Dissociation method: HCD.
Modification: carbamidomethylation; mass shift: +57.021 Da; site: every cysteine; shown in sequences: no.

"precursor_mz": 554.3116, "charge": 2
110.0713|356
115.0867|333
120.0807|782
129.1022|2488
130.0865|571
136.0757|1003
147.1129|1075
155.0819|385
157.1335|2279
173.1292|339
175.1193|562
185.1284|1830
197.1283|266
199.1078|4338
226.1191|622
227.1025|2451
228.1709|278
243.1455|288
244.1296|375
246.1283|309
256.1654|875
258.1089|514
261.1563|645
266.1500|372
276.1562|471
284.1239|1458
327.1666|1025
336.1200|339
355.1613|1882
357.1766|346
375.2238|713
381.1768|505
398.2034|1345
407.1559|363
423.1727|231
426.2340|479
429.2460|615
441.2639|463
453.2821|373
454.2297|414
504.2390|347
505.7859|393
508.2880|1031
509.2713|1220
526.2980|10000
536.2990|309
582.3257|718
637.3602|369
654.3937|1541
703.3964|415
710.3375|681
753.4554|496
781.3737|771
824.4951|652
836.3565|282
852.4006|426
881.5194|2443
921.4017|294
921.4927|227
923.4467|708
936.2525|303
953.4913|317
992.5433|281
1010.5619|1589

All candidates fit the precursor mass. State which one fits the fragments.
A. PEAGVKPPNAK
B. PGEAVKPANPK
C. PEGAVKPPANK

C, sequence PEGAVKPPANK.

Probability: 99%
Labelled peaks: 129.1022 y1-H2O | 130.0865 y1-NH3 | 147.1129 y1 | 199.1078 a2 | 227.1025 b2 | 228.1709 int(VK) | 243.1455 y2-H2O | 244.1296 y2-NH3 | 258.1089 int(EGA) | 261.1563 y2 | 266.1500 int(PPA) | 284.1239 b3 | 327.1666 a4 | 355.1613 b4 | 357.1766 int(EGAV) | 426.2340 a5 | 429.2460 y4 | 441.2639 y9 2+ | 454.2297 b5 | 505.7859 y10 2+ | 509.2713 y5-NH3 | 526.2980 y5 | 582.3257 b6 | 654.3937 y6 | 753.4554 y7 | 824.4951 y8 | 881.5194 y9 | 992.5433 y10-H2O | 1010.5619 y10